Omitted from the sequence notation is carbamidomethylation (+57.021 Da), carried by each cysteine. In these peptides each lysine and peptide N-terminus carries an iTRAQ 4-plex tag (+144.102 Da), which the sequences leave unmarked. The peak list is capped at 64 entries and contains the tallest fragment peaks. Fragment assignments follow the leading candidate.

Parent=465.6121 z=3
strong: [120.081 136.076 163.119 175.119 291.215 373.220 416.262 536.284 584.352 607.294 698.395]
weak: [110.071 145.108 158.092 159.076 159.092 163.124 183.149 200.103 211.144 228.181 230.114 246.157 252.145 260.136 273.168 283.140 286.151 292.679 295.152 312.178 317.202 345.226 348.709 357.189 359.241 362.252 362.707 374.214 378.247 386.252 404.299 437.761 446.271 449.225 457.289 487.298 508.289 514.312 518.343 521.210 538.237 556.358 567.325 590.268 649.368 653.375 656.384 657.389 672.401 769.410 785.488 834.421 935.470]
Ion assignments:
175.119	y1 +R
374.214	y3 +AQ
487.298	y4 +L
292.679	y5++ +P
246.157	b1 +T
359.241	b2 +L
416.262	b3 +G
584.352	b5 +PA
698.395	b6 +N
158.092	y1-NH3
286.151	y2-NH3
357.189	y3-NH3
567.325	y5-NH3
556.358	a5
283.140	int. PAN
145.108	cleaved tag
Best candidate: TLGPANLPLAQR - 99%
Mods: only the fixed ones | Formula: C59[13C]3H107N18[15N]O17 | Monoisotopic mass: 1393.8163 Da | Mass error: -1.3 ppm | Matched intensity: 37% | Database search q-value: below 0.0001 | From protein: Angiotensin-converting enzyme (Ace, P09470) | Protein's organism: Mus musculus | Order taken from the database: P4-A5, A10-Q11

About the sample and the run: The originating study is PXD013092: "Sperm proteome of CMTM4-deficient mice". Species: Mus musculus. Conditions of this sample: material: sperm; itraq mix: Cmtm4 knockout and wild type. Proteins were subjected to digestion with trypsin. For these measurements the instrument was Q Exactive.